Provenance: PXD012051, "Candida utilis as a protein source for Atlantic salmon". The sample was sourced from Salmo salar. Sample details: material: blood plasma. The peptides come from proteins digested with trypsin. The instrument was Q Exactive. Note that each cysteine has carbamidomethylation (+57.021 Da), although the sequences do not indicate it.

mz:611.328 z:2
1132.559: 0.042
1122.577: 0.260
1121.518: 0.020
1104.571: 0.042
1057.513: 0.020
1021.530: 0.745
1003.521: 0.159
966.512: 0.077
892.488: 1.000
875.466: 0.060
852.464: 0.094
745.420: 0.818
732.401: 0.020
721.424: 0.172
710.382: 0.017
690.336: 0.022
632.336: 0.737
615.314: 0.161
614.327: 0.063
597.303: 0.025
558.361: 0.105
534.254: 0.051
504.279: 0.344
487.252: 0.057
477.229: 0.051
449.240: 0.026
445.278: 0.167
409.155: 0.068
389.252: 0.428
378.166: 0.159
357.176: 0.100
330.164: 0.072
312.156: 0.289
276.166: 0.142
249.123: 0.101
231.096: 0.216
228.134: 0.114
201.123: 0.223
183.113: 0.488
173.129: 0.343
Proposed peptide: VTEFLQDITR (0.99)
Mods: none
Calculated monoisotopic mass: 1220.6401 Da
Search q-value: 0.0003
Species: Salmo salar
Observed mass: 1220.641 Da
Residues the ladder does not order: T9-R10
Fragment ions:
mz,ion
892.488,y7
745.420,y6
1021.530,y8
632.336,y5
183.113,b2-H2O
389.252,y3
504.279,y4
173.129,a2
312.156,b3-H2O
1122.577,y9
201.123,b2
231.096,internal-TE
615.314,y5-NH3
378.166,internal-TEF
1003.521,y8-H2O
276.166,y2
357.176,internal-LQD
330.164,b3
614.327,y5-H2O
875.466,y7-NH3
487.252,y4-NH3
477.229,b4
1104.571,y9-H2O
449.240,a4